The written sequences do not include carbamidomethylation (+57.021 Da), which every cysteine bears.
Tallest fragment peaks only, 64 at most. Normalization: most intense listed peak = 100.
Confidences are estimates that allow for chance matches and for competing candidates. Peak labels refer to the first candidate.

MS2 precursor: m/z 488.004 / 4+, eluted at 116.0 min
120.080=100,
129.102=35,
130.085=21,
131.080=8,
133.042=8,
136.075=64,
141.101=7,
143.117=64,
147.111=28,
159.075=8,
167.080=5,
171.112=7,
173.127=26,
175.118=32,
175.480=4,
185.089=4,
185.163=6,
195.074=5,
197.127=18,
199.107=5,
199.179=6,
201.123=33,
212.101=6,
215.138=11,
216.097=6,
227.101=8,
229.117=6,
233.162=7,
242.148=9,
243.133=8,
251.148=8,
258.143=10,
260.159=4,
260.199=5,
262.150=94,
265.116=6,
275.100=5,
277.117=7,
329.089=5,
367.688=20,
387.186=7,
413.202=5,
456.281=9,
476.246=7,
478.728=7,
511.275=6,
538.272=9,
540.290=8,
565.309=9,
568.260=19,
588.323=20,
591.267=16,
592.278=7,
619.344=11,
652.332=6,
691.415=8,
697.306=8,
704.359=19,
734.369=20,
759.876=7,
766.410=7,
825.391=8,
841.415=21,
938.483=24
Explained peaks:
- y2, 262.150
- a2, 143.117
- y1, 175.118
- y7, 841.415
- y6, 704.359
- y5, 591.267
- y14(3+), 540.290
- imm(C(cam)), 133.042
- y4, 476.246
- b2, 171.112
- y13(2+), 766.410
- y13(3+), 511.275
What it could be:
- GLCSPRPNILHLDVDSR - near certain, 99%
PTMs: only the fixed ones
Chemical formula: C82H137N27O26S
Calculated mass: 1947.9949 Da
Matched intensity: 29%
Backbone bonds with an ion: 9 of 16
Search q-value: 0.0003
Protein: Integrin alpha-7 (ITGA7, Q13683)
Position in protein: 937-953
Organism: Homo sapiens
Precursor neutral mass: 1947.987 Da

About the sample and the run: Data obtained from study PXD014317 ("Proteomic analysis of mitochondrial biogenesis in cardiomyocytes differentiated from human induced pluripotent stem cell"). The study covers Homo sapiens and Mus musculus. Recorded for this sample: material: iPSC-derived cardiomyocytes; time: day 115 of differentiation; extract: mitochondria-enriched protein extract. Digestion of the proteins employed trypsin. Acquisition was done on Q Exactive.